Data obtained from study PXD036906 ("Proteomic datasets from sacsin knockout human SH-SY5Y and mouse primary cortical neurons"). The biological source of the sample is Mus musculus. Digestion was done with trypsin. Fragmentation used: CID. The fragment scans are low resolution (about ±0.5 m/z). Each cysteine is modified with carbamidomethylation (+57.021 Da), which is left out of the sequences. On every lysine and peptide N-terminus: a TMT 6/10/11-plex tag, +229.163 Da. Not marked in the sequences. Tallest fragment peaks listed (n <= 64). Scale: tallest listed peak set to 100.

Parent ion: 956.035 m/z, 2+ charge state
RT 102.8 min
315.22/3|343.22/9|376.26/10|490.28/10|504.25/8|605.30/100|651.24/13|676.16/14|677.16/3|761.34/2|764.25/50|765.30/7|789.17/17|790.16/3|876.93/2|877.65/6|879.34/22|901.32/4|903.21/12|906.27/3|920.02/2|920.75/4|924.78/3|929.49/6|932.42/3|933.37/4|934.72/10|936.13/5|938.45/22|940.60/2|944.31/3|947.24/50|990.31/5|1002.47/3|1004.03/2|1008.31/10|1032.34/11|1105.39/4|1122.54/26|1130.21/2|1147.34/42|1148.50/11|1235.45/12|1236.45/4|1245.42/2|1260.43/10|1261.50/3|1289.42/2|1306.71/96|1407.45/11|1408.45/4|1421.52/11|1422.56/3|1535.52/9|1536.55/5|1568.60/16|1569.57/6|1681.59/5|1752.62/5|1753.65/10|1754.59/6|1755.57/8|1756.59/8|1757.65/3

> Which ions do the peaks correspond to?
| m/z | ion |
|---|---|
| 376.26 | y1 |
| 504.25 | y2 |
| 651.24 | y3 |
| 764.25 | y4 |
| 879.34 | y5 |
| 1008.31 | y6 |
| 1122.54 | y7 |
| 1235.45 | y8 |
| 1306.71 | y9 |
| 1421.52 | y10 |
| 1568.60 | y11 |
| 343.22 | b1 |
| 490.28 | b2 |
| 605.30 | b3 |
| 676.16 | b4 |
| 789.17 | b5 |
| 903.21 | b6 |
| 1032.34 | b7 |
| 1147.34 | b8 |
| 1260.43 | b9 |
| 1407.45 | b10 |
| 1535.52 | b11 |
| 990.31 | y6-H2O |
| 1105.39 | y7-NH3 |
| 1289.42 | y9-NH3 |
| 761.34 | a5 |
| 947.24 | prec-H2O^2 |
| 677.16 | b4 isotope |
| 765.30 | y4 isotope |
| 790.16 | b5 isotope |
| 1148.50 | b8 isotope |
| 1236.45 | y8 isotope |
| 1261.50 | b9 isotope |
| 1408.45 | b10 isotope |
| 1422.56 | y10 isotope |
| 1536.55 | b11 isotope |
| 1569.57 | y11 isotope |

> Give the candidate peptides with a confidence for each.
LFDALNEDLFQK
Conf.: very strong

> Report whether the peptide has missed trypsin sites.
No.

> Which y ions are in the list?
y1, y2, y3, y4, y5, y6, y7, y8, y9, y10 and y11.

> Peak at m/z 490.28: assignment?
The signal at m/z 490.28 is annotated b2: the first 2 residues (LF), charge 1+.

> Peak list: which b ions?
b1, b2, b3, b4, b5, b6, b7, b8, b9, b10 and b11.